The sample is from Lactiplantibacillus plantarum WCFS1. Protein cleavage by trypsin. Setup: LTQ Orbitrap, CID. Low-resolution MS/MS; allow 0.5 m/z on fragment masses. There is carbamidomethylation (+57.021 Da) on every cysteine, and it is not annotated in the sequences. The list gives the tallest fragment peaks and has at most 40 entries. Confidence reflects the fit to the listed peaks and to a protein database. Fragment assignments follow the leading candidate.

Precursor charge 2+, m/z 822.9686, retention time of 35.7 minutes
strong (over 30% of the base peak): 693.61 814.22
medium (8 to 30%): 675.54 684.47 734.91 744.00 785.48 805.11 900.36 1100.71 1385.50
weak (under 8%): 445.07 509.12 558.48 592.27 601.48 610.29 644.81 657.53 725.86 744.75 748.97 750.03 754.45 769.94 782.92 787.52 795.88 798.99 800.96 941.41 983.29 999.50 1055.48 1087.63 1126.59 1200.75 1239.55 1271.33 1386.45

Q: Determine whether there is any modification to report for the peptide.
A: Nope.

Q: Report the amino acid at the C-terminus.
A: Lysine, symbol K.

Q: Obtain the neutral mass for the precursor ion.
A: From (m/z − 1.00728) × 2 we get 1643.923 Da.

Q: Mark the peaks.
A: y4 at 445.07, y5 at 558.48, y12++ at 644.81, y6 at 657.53, y13-H2O++ or b14-H2O++ at 684.47, y13++ or b14++ at 693.61, y14-H2O++ at 734.91, y14++ at 744.00, y7 at 785.48, y15++ at 787.52, precursor-H2O++ at 814.22, y8 at 900.36, y9 at 999.50, b11 at 1087.63, y10 at 1100.71, b12 at 1200.75, b14 or y13 at 1385.50

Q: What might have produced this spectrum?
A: ASTPSTTVDKVLANLK - 99%

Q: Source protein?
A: Serine-rich adhesin for platelets (lp_2793, F9URQ9), residues 575 to 590.